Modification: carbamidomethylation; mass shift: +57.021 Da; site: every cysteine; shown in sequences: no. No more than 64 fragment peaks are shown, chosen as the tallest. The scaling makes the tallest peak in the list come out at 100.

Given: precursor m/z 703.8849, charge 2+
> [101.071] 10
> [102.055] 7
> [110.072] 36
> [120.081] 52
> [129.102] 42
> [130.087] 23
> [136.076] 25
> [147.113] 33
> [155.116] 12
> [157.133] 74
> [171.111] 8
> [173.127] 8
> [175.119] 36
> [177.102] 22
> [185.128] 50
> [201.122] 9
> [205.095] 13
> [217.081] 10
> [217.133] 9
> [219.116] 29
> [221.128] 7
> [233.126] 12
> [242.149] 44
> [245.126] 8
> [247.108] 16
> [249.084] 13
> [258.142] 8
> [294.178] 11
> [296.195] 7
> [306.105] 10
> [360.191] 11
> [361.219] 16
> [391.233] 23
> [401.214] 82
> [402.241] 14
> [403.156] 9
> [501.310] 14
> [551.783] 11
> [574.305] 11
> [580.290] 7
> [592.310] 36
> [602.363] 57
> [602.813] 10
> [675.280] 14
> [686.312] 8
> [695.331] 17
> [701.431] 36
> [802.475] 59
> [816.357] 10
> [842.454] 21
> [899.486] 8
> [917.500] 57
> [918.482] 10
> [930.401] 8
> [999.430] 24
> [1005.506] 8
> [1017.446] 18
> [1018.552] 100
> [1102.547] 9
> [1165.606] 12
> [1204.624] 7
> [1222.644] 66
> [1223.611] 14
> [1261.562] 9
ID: ALGFTDTVTVQVR
Estimated confidence: 0.99
PTMs: none; Formula: C62H103N17O20; Matched intensity: 54%; Bonds covered: 10 of 12; Source protein: Integrin beta-2 (Itgb2, P11835); Species: Mus musculus; Observed mass: 1405.755 Da; Order taken from the database: A1-L2, Q11-V12
Peak labels: 101.071 (imm. Q), 120.081 (imm. F), 157.133 (a2), 171.111 (int LG), 173.127 (int TV-CO), 175.119 (y1), 177.102 (int GF-CO), 185.128 (b2), 201.122 (int TV), 205.095 (int GF), 217.081 (int TD), 242.149 (b3), 402.241 (y3), 501.310 (y4), 574.305 (y10-H2O 2+), 602.363 (y5), 602.813 (y11-H2O 2+), 701.431 (y6), 802.475 (y7), 899.486 (y8-H2O), 917.500 (y8), 1005.506 (b10), 1018.552 (y9), 1165.606 (y10), 1204.624 (y11-H2O), 1222.644 (y11)

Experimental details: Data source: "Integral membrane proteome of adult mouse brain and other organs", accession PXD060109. Source organism: Mus musculus. Sample conditions: genotype: wild type; material: spleen; extract: integral membrane fraction (carbonate-extracted); time: adult. Digestion of the proteins employed trypsin.